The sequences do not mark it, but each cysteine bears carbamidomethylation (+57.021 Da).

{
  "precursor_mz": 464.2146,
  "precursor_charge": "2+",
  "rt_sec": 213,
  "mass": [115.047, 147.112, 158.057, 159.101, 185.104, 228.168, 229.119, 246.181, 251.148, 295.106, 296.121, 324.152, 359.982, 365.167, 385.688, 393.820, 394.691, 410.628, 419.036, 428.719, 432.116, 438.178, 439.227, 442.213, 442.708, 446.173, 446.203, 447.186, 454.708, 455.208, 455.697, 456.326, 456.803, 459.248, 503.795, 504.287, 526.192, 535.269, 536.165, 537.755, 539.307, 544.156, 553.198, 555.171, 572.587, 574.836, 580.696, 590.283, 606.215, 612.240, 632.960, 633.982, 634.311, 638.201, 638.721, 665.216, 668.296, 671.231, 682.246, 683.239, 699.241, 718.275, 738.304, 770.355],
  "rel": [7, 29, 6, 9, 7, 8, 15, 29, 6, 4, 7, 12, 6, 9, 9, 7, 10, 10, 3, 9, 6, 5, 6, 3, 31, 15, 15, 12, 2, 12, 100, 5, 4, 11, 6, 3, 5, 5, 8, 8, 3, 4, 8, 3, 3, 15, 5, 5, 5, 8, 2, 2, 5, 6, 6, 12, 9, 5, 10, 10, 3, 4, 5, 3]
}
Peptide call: (carb)-NHEEEVK [80%] or anything else [20%]
Fragment ions: [(147.112, "y1 +K"), (246.181, "y2 +V"), (770.355, "y6"), (385.688, "y6²⁺"), (158.057, "b1 +(carb)-N"), (553.198, "b4 +HEE"), (682.246, "b5 +E"), (228.168, "y2-H2O"), (536.165, "b4-NH3"), (665.216, "b5-NH3"), (455.208, "precursor-H2O²⁺"), (455.697, "precursor-NH3²⁺")]

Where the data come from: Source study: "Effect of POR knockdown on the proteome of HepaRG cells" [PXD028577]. Organism of origin: Homo sapiens. Proteomic effects of CRISPR/Cas9-mediated POR knockdown in the human hepatic cell line HepaRG were studied. Two independent POR knockdown lines were compared with a vector control line using label-free LC-MS/MS, with three biological replicates each. Sample conditions: strain: HepaRG; material: differentiated HepaRG cells. Digestion was done with trypsin. Instrument | 6550 iFunnel Q-TOF LC/MS.